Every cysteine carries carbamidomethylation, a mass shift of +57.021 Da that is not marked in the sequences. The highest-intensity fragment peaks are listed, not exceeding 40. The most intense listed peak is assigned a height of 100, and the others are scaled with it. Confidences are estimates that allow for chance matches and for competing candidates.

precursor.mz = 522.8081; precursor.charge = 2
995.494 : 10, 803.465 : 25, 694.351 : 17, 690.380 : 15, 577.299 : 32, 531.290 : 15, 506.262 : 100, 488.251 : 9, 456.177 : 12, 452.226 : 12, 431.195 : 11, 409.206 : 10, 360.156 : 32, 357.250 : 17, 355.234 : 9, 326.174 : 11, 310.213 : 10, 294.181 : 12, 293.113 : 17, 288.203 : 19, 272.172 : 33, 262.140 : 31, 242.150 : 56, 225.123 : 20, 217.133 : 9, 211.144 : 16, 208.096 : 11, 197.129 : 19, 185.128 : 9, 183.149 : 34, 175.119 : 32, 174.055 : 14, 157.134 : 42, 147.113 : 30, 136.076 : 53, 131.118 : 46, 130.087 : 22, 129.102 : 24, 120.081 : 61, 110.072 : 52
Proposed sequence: IQLIAPDFK
Match confidence: uncertain, 50%
Alternative assignments: LQLLAPFDK, uncertain, 40%
Peaks accounted for for the leading candidate: 147.113: y1, 294.181: y2, 409.206: y3, 506.262: y4, 577.299: y5, 690.380: y6, 803.465: y7, 242.150: b2, 355.234: b3, 129.102: y1-H2O, 130.087: y1-NH3, 488.251: y4-H2O, 225.123: b2-NH3, 360.156: int(PDF), 431.195: int(APDF), 120.081: imm. F

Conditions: Organisms in this study: Spodoptera frugiperda and Trichoplusia ni. Conditions of this sample: strain: Sf21; material: cells; extract: tryptic peptides, high pH reversed-phase prefractionated; method: MaxQuant Andromeda peak list, HCD FTMS. Digestion: trypsin. Fragment m/z values are singly charged equivalents where a charge could be assigned, and as recorded otherwise.